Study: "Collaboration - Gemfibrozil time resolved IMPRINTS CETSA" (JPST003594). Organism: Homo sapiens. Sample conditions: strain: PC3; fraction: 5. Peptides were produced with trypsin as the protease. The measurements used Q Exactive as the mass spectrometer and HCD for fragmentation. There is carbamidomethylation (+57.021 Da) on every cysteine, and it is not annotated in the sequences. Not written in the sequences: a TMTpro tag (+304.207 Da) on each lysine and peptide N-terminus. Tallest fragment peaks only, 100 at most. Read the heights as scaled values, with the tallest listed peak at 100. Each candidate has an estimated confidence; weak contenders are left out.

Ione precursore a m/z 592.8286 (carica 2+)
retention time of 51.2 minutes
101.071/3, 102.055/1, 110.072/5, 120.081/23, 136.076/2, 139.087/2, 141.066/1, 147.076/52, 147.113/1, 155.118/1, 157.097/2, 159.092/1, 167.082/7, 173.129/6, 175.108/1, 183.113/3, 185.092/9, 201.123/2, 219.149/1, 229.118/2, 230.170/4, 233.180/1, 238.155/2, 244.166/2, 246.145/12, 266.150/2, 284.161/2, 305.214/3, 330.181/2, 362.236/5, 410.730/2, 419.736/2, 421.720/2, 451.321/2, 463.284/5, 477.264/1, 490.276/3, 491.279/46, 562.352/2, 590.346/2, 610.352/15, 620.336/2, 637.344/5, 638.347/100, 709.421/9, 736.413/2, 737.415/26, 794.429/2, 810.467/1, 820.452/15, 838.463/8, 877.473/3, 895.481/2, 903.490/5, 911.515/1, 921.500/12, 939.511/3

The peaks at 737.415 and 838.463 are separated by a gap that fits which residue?
The spacing comes out at 101.048. That corresponds to threonine (T), residue mass 101.048.

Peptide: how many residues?
Its length is 8 residues.

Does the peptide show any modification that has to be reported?
None to report.

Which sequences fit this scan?
GEFVTTVQ
Confidence: 99%

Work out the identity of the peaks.
147.076 y1 +Q
246.145 y2 +V
362.236 b1 +G
491.279 b2 +E
638.347 b3 +F
737.415 b4 +V
838.463 b5 +T
939.511 b6 +T
229.118 y2-NH3
620.336 b3-H2O
820.452 b5-H2O
921.500 b6-H2O
463.284 a2
610.352 a3
709.421 a4
810.467 a5
911.515 a6
173.129 internal VT-CO
183.113 internal VT-H2O
201.123 internal VT
101.071 immonium Q
102.055 immonium E
120.081 immonium F
305.214 intact tag

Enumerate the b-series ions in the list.
b1, b2, b3, b4, b5 and b6.